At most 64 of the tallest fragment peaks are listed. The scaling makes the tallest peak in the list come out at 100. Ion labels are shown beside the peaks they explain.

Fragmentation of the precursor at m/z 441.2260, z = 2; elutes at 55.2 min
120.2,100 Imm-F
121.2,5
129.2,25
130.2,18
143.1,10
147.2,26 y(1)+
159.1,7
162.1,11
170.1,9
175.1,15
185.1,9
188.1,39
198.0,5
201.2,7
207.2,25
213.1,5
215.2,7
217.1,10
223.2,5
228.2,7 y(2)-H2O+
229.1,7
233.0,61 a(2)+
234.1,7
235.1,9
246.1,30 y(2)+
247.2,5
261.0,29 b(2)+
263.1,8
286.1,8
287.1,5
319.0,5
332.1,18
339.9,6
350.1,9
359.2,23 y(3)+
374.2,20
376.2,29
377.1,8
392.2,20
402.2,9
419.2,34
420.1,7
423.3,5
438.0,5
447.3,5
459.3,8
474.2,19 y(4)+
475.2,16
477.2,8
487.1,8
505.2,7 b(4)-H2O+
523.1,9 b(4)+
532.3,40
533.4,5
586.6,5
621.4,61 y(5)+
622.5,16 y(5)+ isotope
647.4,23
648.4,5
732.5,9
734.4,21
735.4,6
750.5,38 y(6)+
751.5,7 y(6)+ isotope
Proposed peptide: MEFDIVK
Est. probability: 99%
Other possibilities: none
Mods: none
Calculated mass: 880.4364 Da
Mass error: +1.1 ppm
Precursor neutral mass: 880.437 Da

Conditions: The material is from Methylorubrum extorquens PA1. Experimental condition: strain: PA1; material: bacterial cells. Peptides were produced with trypsin as the protease. Tandem mass spectra were obtained on Orbitrap Fusion by means of HCD fragmentation. Fragment masses are of low resolution, good to about 0.5 m/z.